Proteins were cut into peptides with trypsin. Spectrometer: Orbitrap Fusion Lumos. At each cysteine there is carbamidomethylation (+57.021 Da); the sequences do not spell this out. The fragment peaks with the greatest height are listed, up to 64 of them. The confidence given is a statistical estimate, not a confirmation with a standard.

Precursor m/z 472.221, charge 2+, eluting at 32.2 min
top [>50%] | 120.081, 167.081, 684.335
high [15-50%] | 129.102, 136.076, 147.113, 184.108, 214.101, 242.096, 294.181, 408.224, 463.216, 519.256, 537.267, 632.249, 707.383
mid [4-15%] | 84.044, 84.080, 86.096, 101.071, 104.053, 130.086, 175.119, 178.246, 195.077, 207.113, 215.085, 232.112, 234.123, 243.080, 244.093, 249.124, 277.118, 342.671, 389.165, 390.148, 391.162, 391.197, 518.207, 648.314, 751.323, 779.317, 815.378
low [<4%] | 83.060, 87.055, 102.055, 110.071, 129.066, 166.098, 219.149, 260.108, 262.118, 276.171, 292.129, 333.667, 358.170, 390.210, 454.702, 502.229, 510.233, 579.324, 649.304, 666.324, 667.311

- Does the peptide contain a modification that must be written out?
  Negative.

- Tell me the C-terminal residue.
  Lysine (K).

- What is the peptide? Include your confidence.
  QMFENFK, very strong

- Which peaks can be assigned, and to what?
  147.113: y1 +K; 294.181: y2 +F; 408.224: y3 +N; 537.267: y4 +E; 684.335: y5 +F; 342.671: y5++; 815.378: y6 +M; 260.108: b2 +QM; 129.102: y1-H2O; 130.086: y1-NH3; 276.171: y2-H2O; 390.210: y3-H2O; 391.197: y3-NH3; 519.256: y4-H2O; 666.324: y5-H2O; 667.311: y5-NH3; 333.667: y5-H2O++; 242.096: b2-H2O; 243.080: b2-NH3; 389.165: b3-H2O; 390.148: b3-NH3; 518.207: b4-H2O; 632.249: b5-H2O; 779.317: b6-H2O; 101.071: a1; 232.112: a2; 463.216: p-H2O++; 234.123: NF-CO internal; 244.093: EN internal; 249.124: FE-CO internal; 262.118: NF internal; 277.118: FE internal; 391.162: FEN internal; 84.044: immonium E-H2O; 84.080: immonium K-NH3; 87.055: immonium N; 102.055: immonium E; 104.053: immonium M; 120.081: immonium F

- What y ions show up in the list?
  y1, y2, y3, y4, y5 and y6.

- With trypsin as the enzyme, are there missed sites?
  The peptide contains none.

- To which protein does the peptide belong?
  Uncharacterized protein (CTM46_03950, A0A2D3LJ81), residues 66 to 72 (not unique: other genes encoding it, 1).

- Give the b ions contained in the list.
  b2.